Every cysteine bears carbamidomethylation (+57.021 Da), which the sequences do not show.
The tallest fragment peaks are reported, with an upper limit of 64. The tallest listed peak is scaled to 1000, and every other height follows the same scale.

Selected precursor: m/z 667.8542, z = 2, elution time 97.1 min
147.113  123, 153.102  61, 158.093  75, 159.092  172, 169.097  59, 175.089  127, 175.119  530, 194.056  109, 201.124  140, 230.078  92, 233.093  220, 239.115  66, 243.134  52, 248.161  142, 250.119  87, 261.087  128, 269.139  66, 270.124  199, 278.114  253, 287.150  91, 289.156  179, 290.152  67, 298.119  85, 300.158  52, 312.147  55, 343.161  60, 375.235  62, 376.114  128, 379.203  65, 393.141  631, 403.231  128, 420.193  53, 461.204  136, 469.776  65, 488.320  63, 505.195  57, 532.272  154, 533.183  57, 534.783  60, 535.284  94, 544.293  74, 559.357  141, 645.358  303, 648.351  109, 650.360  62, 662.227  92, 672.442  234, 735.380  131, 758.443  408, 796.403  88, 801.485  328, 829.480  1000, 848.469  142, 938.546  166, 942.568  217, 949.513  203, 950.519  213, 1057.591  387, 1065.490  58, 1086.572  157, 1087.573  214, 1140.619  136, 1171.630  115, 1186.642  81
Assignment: YNDIALLELDR [0.99]
PTMs: none; Formula: C59H95N15O20; Theoretical neutral mass: 1333.6878 Da; Matched intensity: 47%; Cleavages seen: 9 of 10; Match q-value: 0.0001; From protein: Serine protease HP21 (F5BZV1); Residues: 257-267; Taxon: Bombyx mori; Neutral mass: 1333.694 Da; Stretches of unproven order: L9-D10
Fragment assignments:
  158.093 y1-NH3
  175.119 y1
  230.078 ND internal
  243.134 LE internal
  250.119 a2
  261.087 b2-NH3
  278.114 b2
  300.158 DIA internal
  343.161 NDI internal
  376.114 b3-NH3
  393.141 b3
  403.231 y3
  532.272 y4
  645.358 y5
  758.443 y6
  829.480 y7
  942.568 y8
  1057.591 y9
  1171.630 y10
Another precursor seems to contribute: QWADTVLVHTLSPNVYR/3 at m/z 667.02, with y5 648.351, y6 735.380, y7 848.469, y8 949.513, y9 1086.572

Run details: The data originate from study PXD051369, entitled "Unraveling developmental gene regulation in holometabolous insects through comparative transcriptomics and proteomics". The material is from Bombyx mori. Sample details: material: whole animal; time: egg, freshly laid (white); stage: egg. Digest: trypsin. The instrument was Orbitrap Exploris 480, and the fragmentation method was HCD.